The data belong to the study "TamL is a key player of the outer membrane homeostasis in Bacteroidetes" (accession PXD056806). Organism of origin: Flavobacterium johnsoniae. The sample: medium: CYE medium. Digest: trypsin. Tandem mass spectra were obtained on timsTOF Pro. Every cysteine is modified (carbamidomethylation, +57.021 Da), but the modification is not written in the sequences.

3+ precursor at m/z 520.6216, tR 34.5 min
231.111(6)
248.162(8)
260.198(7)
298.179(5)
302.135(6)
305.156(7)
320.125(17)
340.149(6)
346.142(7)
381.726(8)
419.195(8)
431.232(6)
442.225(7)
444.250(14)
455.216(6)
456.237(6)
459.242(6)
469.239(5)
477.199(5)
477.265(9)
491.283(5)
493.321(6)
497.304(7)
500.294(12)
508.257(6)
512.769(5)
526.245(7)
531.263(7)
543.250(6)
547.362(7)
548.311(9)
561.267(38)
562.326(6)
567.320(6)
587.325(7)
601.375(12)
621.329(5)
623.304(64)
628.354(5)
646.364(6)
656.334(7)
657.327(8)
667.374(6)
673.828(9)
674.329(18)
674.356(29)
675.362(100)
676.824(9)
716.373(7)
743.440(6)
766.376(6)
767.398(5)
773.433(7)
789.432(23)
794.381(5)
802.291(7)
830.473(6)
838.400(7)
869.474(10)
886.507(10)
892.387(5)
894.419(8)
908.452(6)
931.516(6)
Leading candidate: KSVDMLPLNADKTK [99%]
Modifications: none
Theoretical neutral mass: 1558.8389 Da
Intensity explained: 29%
Bond coverage: 7 of 13
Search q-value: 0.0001
Organism: Flavobacterium johnsoniae
Neutral mass: 1558.843 Da
Residues the ladder does not order: S2-M5, L8-N9, D11-K12, T13-K14
Annotated peaks: 561.267 = b5 | 674.356 = b6 | 789.432 = y7 | 500.294 = y9++ | 869.474 = y8-NH3 | 886.507 = y8 | 248.162 = y2 | 657.327 = b6-NH3 | 716.373 = y13++ | 656.334 = b6-H2O | 346.142 = int(VDM) | 562.326 = y5 | 543.250 = b5-H2O | 646.364 = a6 | 302.135 = int(SVD) | 491.283 = y4 | 298.179 = b3-NH3
Apparently also in the isolation window: FGDVPYTDK, charge 2, m/z 521.25; its peaks: 320.125 = b3 | 419.195 = b4 | 623.304 = y5 | 894.419 = y8